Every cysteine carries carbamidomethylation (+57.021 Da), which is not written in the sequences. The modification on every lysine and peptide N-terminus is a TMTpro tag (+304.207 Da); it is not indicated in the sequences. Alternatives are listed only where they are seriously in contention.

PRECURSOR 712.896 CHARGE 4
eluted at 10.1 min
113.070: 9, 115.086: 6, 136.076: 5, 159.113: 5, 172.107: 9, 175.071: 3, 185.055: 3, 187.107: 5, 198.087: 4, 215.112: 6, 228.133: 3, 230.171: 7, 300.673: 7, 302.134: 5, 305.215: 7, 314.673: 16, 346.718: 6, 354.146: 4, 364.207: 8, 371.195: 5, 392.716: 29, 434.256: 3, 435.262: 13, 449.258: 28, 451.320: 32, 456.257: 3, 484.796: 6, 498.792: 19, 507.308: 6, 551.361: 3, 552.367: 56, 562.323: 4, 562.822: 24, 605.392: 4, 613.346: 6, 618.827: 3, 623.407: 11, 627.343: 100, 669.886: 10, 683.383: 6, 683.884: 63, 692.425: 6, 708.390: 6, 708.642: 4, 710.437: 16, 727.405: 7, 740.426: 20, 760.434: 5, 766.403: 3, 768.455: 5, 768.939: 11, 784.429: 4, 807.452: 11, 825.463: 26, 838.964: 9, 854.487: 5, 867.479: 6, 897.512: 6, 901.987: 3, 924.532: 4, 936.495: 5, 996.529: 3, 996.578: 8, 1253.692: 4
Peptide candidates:
  EGHVGLVQELLGR(cit)GSSVDSATK (prob. 90%)
Modified residues: citrullination on R13
Chemical formula: C110[13C]14H208N30[15N]4O41
Intensity explained: 82%
Bonds covered: 18 of 21
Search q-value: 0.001
Protein: Ankyrin-2 (ANK2, Q01484)
Position in protein: 74-95
Order not shown by the fragments: G2-H3, R13-S15
Peaks accounted for: 627.343 (b9^2), 683.884 (b10^2), 552.367 (y2), 451.320 (y1), 392.716 (b5^2), 449.258 (b6^2), 825.463 (y5), 562.822 (b8^2), 740.426 (b11^2), 498.792 (b7^2), 314.673 (b3^2), 710.437 (y4), 807.452 (y5-H2O), 768.939 (b12^2), 623.407 (y3), 838.964 (b13-NH3^2), 364.207 (b4^2), 996.578 (b7), 305.215 (intact tag), 727.405 (b4), 897.512 (b6), 708.390 (prec-H2O^4), 215.112 (int(GR(cit))), 692.425 (y4-H2O), 613.346 (b15^3), 867.479 (b14-NH3^2), 346.718 (y4-H2O^2), 159.113 (int(SV-CO)), 187.107 (int(SV)), 302.134 (int(SVD)), 760.434 (b12-NH3^2), 784.429 (b5), 1253.692 (b9), 924.532 (y6), 605.392 (y3-H2O), 708.642 (prec-NH3^4), 434.256 (b1), 618.827 (b9-NH3^2), 228.133 (int(VQ)), 766.403 (b20^3), 175.071 (int(SS))

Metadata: The specimen is from Homo sapiens. Experimental condition: run type: fraction series; material: spinal cord tissue; extract: high-pH reversed-phase peptide fraction; fraction: 87. The sample was digested using trypsin. How were the spectra acquired? On Orbitrap Astral, using HCD.